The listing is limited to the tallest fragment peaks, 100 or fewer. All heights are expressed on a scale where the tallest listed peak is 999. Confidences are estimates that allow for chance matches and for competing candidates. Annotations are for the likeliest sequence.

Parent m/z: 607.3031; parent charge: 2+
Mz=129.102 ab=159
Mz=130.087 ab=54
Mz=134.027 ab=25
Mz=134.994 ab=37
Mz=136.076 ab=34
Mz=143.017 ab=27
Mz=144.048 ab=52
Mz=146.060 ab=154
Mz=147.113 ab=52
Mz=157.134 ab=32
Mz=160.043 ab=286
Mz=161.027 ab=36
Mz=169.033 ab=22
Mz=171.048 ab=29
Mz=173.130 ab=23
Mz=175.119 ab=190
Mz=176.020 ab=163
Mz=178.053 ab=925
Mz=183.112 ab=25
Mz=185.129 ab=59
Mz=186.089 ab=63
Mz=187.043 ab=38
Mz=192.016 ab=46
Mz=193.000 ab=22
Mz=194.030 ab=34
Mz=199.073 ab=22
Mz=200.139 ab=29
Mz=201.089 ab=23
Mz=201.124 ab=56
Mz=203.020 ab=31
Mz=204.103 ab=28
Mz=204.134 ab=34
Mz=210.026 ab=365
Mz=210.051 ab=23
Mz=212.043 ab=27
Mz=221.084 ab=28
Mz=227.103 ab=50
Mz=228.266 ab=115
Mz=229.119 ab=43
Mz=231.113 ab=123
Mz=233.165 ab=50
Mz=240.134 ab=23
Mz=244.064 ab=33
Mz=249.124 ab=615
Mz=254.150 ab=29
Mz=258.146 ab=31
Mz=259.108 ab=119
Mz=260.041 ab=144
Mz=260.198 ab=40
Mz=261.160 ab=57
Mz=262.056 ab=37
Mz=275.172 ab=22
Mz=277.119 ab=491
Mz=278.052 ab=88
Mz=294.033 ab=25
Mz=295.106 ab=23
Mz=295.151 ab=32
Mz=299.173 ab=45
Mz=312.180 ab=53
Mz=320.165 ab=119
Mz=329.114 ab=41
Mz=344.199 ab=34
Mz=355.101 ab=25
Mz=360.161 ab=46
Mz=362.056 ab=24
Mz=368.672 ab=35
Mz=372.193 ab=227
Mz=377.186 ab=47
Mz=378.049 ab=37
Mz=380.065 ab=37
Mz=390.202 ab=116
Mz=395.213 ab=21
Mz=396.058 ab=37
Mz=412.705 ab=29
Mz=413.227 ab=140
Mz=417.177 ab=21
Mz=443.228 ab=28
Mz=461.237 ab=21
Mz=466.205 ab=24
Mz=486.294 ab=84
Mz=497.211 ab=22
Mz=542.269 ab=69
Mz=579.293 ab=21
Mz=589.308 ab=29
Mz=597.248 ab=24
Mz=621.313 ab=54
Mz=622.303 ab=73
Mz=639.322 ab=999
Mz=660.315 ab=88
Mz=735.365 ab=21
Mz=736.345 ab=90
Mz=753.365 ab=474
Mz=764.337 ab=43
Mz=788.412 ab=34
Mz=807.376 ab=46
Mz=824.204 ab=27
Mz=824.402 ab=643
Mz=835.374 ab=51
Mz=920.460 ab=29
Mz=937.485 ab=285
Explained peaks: {"175.119": "y1 +R", "312.180": "y2 +H", "413.227": "y3 +T", "542.269": "y4 +E", "639.322": "y5 +P", "320.165": "y5^2", "753.365": "y6 +N", "377.186": "y6^2", "824.402": "y7 +A", "412.705": "y7^2", "937.485": "y8 +L", "277.119": "b2 +EF", "390.202": "b3 +L", "461.237": "b4 +A", "295.151": "y2-NH3", "395.213": "y3-H2O", "621.313": "y5-H2O", "736.345": "y6-NH3", "368.672": "y6-NH3^2", "807.376": "y7-NH3", "920.460": "y8-NH3", "259.108": "b2-H2O", "372.193": "b3-H2O", "443.228": "b4-H2O", "249.124": "a2", "157.134": "internal-LA-CO", "185.129": "internal-LA", "186.089": "internal-AN", "227.103": "internal-PE", "233.165": "internal-FL-CO", "261.160": "internal-FL", "299.173": "internal-LAN"}
Plausible peptides: {"EFLANPETHR": "high, 99%"}
Mods: none | Molecular formula: C53H80N16O17 | Calculated monoisotopic mass: 1212.5887 Da | Precursor mass error: +2.4 ppm | Intensity explained: 54% | Neutral mass: 1212.592 Da | Order taken from the database: E1-F2

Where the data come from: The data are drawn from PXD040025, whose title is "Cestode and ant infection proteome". Species: Temnothorax nylanderi. Protease for the digest: trypsin. MS/MS on Q Exactive HF, fragmentation by HCD.